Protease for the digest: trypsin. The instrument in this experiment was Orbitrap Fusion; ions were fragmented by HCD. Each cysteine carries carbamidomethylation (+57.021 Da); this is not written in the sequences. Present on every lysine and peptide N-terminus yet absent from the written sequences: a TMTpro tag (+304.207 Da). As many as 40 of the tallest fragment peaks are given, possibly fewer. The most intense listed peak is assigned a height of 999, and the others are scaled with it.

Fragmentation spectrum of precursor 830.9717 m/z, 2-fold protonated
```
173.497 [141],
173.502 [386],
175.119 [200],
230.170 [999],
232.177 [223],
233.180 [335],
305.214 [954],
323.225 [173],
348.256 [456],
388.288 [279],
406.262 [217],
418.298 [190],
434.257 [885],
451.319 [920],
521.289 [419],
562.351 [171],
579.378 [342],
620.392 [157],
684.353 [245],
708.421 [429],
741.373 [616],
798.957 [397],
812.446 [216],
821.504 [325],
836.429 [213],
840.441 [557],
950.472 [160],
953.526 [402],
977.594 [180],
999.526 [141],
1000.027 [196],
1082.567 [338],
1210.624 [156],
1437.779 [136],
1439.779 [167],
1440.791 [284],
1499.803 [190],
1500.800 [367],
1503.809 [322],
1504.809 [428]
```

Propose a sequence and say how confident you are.
ESYGVIEQK
Probability correct: 0.99

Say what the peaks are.
tag ion 305.214; a1 406.262; b1 434.257; y1 451.319; b2 521.289; y2-NH3 562.351; y2 579.378; b3 684.353; y3 708.421; b4 741.373; a5 812.446; y4 821.504; b5 840.441; b6 953.526; y6 977.594; b7 1082.567; b8 1210.624

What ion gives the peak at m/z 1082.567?
The identity of the m/z 1082.567 peak is b7: the first 7 residues (ESYGVIE), charge 1+.

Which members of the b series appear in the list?
b1, b2, b3, b4, b5, b6, b7 and b8.

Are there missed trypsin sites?
None present.